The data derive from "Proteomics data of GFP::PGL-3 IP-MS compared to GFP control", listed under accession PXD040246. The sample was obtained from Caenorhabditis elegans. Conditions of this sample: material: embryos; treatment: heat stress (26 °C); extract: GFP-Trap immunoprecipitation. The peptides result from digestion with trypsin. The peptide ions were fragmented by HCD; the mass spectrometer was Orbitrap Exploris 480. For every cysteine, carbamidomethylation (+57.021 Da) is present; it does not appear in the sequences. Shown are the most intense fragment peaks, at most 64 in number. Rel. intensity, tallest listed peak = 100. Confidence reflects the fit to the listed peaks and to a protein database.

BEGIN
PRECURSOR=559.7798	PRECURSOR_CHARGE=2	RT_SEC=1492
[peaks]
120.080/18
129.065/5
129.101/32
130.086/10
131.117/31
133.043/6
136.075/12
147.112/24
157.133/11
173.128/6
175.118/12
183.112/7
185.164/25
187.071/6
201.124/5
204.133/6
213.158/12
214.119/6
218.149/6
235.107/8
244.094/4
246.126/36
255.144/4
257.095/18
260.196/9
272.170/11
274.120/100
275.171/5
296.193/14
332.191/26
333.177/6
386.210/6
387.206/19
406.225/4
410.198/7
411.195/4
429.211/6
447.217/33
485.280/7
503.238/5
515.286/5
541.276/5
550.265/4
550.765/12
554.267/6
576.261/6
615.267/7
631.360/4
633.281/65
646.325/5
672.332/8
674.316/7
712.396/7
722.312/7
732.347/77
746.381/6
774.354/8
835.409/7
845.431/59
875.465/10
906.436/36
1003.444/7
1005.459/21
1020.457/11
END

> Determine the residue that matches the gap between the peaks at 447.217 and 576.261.
Here the gap is 129.044, a match for glutamate (E) with its residue mass of 129.043.

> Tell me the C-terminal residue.
That is lysine (K).

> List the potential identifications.
* ICIVGEN[Deamidated]GAGK 98%

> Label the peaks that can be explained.
mz,ion
147.112,y1
204.133,y2
275.171,y3
332.191,y4
447.217,y5
576.261,y6
633.281,y7
732.347,y8
845.431,y9
1005.459,y10
503.238,y10++
274.120,b2
387.206,b3
672.332,b6
129.101,y1-H2O
130.086,y1-NH3
615.267,y7-H2O
246.126,a2
550.765,p-H2O++
129.065,internal GA
185.164,internal IV-CO
187.071,internal GE
213.158,internal IV
133.043,immonium C(cam)

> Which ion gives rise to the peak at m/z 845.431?
At m/z 845.431: y9, corresponding to the last 9 residues (IVGENGAGK), charge 1+.

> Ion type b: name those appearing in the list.
b2, b3 and b6.

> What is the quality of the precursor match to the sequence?
Referenced to the computed m/z of 559.7792, the error is +1.1 ppm.

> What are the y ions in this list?
y1, y2, y3, y4, y5, y6, y7, y8, y9 and y10.